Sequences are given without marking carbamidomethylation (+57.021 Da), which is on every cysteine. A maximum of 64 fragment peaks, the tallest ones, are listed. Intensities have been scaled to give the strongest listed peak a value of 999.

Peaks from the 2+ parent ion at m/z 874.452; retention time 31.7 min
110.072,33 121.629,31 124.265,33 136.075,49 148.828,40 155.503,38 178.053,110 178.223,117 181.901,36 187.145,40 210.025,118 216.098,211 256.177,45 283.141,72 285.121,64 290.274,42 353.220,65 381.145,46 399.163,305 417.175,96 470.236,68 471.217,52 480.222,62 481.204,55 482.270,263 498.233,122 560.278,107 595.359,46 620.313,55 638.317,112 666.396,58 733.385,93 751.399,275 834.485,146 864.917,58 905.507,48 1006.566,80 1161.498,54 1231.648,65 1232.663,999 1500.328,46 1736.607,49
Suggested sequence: NTNSVPETAPAAIPETK(+8.01) (very strong, 99%)
Modifications: a heavy SILAC label on K17
Formula: C68[13C]6H122N18[15N]2O28
Theoretical neutral mass: 1746.8879 Da
Matched intensity: 55%
Bonds covered: 10 of 16
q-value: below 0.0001
Taxon: Homo sapiens
Observed mass: 1746.889 Da
Order not shown by the fragments: N1-T2, N3-S4, P6-E7, P10-A11, P14-E15, T16-K17
Assignments: {"y2": 256.177, "y4": 482.270, "y5": 595.359, "y6": 666.396, "y8": 834.485, "y9": 905.507, "y10": 1006.566, "y12": 1232.663, "b2": 216.098, "b4": 417.175, "b4-H2O": 399.163, "b5-H2O": 498.233, "int. PAAI": 353.220}

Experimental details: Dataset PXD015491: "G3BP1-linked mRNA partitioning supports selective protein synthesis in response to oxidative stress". This one is from Homo sapiens. The sample: strain: PC-3; material: cells; extract: streptavidin pull-down of APEX-biotinylated proteins; silac mix: light empty-vector APEX control and heavy APEX-G3BP1. enzyme=trypsin. MS instrument: Orbitrap Fusion Lumos | fragmentation: HCD.